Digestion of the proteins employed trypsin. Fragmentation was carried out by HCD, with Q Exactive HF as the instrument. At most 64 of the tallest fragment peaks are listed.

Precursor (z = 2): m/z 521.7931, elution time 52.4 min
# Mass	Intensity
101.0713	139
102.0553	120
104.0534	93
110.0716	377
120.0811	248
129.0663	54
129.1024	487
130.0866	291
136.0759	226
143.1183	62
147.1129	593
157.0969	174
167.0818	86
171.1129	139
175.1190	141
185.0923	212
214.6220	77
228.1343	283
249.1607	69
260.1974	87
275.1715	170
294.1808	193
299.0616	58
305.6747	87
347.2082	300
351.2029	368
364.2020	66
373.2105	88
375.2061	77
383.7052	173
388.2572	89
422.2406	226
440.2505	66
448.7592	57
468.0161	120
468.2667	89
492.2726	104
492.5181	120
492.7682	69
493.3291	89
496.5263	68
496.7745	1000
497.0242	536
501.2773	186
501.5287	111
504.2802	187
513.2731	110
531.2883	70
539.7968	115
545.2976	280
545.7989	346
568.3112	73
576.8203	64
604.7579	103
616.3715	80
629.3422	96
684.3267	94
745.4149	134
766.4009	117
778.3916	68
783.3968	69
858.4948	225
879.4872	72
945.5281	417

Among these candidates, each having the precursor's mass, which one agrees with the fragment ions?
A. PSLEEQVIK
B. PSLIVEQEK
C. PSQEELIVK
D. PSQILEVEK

A, PSLEEQVIK. Per candidate, the matched b and y ions number 10 for A, 6 for B, 5 for C and 4 for D.

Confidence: 99%
Fragment ions: y1 = 147.1129; y2 = 260.1974; y5 = 616.3715; y6 = 745.4149; y6(2+) = 373.2105; y7 = 858.4948; y8 = 945.5281; b2 = 185.0923; b6 = 684.3267; b7 = 783.3968; y1-H2O = 129.1024; y1-NH3 = 130.0866; y6-H2O(2+) = 364.2020; b2-H2O = 167.0818; a2 = 157.0969; precursor-NH3(2+) = 513.2731; immonium Q = 101.0713; immonium E = 102.0553